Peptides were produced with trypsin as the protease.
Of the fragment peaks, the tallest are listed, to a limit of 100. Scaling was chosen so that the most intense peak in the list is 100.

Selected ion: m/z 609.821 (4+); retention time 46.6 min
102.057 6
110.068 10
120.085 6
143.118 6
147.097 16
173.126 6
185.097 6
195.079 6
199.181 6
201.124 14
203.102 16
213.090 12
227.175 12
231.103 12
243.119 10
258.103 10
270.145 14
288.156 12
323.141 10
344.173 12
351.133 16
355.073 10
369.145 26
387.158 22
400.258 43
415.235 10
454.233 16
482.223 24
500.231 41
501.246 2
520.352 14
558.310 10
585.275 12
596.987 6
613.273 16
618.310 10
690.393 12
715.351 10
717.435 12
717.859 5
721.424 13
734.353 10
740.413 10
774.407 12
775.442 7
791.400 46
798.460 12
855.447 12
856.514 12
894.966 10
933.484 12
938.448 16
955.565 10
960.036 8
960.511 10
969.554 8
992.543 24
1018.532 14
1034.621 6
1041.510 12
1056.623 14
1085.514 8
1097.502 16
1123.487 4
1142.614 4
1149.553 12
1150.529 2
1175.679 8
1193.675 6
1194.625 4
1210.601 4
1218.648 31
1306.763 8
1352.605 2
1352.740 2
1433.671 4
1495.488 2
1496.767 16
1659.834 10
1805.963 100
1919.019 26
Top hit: ETSSILPC[Carbamidomethyl]NQIHTVQAHFILK
Confidence: fairly confident
Next best: n/a
Calculated monoisotopic mass: 2435.2631 Da | Intensity explained: 38% | Cleavages seen: 9 of 20
Annotated peaks: 102.057 a1, 110.068 imm(H), 203.102 a2, 213.090 b2-H2O, 231.103 b2, 270.145 int(SSI-H2O), 288.156 int(SSI), 387.158 b4-H2O, 500.231 b5-H2O, 520.352 y4, 613.273 int(PC[Carbamidomethyl]NQI), 856.514 y7, 894.966 y15-NH3^2+, 955.565 y8, 960.036 y16^2+, 1056.623 y9, 1175.679 y10-H2O, 1193.675 y10, 1218.648 p^2+, 1306.763 y11, 1805.963 y15, 1919.019 y16